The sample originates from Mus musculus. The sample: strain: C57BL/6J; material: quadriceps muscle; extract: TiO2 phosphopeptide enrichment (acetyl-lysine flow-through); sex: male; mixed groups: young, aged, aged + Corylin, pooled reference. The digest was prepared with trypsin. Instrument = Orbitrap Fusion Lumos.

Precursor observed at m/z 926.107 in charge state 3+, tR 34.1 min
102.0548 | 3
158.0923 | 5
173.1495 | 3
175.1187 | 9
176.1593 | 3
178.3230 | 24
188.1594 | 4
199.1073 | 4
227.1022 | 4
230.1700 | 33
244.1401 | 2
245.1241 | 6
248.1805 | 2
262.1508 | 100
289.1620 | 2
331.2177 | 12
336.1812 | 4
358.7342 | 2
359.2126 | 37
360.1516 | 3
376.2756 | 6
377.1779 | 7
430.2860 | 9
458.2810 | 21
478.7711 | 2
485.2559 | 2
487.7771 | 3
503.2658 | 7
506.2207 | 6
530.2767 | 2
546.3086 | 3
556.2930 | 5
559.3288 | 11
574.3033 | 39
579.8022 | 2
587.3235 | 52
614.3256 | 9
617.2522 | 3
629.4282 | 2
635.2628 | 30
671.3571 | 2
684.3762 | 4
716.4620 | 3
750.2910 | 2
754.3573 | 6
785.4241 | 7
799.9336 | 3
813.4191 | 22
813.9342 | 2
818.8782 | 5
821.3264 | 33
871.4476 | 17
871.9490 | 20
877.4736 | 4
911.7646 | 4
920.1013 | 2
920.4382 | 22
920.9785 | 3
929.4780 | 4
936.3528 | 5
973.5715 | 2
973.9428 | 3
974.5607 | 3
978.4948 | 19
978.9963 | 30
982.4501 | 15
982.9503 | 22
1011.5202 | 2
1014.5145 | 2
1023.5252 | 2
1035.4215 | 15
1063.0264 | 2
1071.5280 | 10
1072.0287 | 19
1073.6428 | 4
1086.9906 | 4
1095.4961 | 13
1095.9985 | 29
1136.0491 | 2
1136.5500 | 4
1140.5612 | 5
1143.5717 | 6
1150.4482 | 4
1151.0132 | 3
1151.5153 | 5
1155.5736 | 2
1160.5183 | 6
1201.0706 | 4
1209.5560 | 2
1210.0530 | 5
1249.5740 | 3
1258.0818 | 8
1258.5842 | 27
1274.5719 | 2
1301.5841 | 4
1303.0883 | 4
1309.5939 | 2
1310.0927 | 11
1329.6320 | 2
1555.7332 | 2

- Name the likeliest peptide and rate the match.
  [TMT6plex]-EVEPEPTEEK[TMT6plex]DVDADEEDSR
Confidence: 99%

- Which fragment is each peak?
  imm E 102.0548, y1-NH3 158.0923, y1 175.1187, int(PT) 199.1073, int(EP) 227.1022, cleaved tag 230.1700, y2-H2O 244.1401, y2-NH3 245.1241, y2 262.1508, a1 331.2177, b1 359.2126, y3-NH3 360.1516, y3 377.1779, a2 430.2860, b2 458.2810, y4 506.2207, a3 559.3288, b3 587.3235, y5-H2O 617.2522, y5 635.2628, b4 684.3762, y6 750.2910, y11²⁺ 754.3573, a5 785.4241, b5 813.4191, b10²⁺ 813.9342, y12²⁺ 818.8782, y7 821.3264, b11²⁺ 871.4476, b11²⁺ 13C 871.9490, precursor-H2O³⁺ 920.1013, precursor-NH3³⁺ 920.4382, b12²⁺ 920.9785, int(PTEEK[TMT6plex]D) 929.4780, y8 936.3528, y15-NH3²⁺ 973.9428, b13²⁺ 978.4948, b13²⁺ 13C 978.9963, y15²⁺ 982.4501, y15²⁺ 13C 982.9503, b7 1011.5202, y9 1035.4215, b15²⁺ 1071.5280, b15²⁺ 13C 1072.0287, y17-NH3²⁺ 1086.9906, y17²⁺ 1095.4961, y17²⁺ 13C 1095.9985, b16²⁺ 1136.0491, b16²⁺ 13C 1136.5500, b8 1140.5612, y10 1150.4482, y18-H2O²⁺ 1151.0132, y18-NH3²⁺ 1151.5153, y19²⁺ 1209.5560, y19²⁺ 13C 1210.0530, b18-NH3²⁺ 1249.5740, b18²⁺ 1258.0818

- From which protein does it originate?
  Eukaryotic translation initiation factor 2 subunit 2 (Eif2s2, Q99L45), residues 43 to 62.

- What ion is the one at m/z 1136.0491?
  That's b16²⁺ at m/z 1136.0491, in other words the first 16 residues (EVEPEPTEEKDVDADE), charge 2+.

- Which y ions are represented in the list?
  y1, y2, y3, y4, y5, y6, y7, y8, y9, y10, y11, y12, y15, y17 and y19.